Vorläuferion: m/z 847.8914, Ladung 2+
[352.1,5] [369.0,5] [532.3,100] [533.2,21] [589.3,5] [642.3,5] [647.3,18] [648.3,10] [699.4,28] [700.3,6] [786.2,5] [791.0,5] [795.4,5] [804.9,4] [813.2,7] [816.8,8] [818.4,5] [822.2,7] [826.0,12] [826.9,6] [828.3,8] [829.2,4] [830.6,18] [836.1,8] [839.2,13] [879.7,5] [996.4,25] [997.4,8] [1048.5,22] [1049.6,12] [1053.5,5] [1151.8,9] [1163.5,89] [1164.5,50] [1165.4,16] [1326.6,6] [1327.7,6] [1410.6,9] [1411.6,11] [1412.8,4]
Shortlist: {"[Carbamidomethyl]-ARPTTDSFDDYPPR": 0.30}
Marked peaks: 532.3 is y4, 533.2 is y4 13C, 647.3 is y5, 648.3 is y5 13C, 699.4 is b6, 700.3 is b6 13C, 786.2 is b7, 839.2 is prec-H2O++, 996.4 is y8, 997.4 is y8 13C, 1048.5 is b9, 1049.6 is b9 13C, 1163.5 is b10, 1164.5 is b10 13C, 1326.6 is b11, 1327.7 is b11 13C, 1410.6 is y12

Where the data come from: Sample organism: Mus musculus. Experimental condition: strain: Neuro2A; material: cells; extract: anti-FLAG immunoprecipitate, SDS-PAGE separated. Digestion was done with trypsin. What were the spectra measured on? LTQ Orbitrap. Fragments were measured at unit resolution, so match them within 0.5 m/z.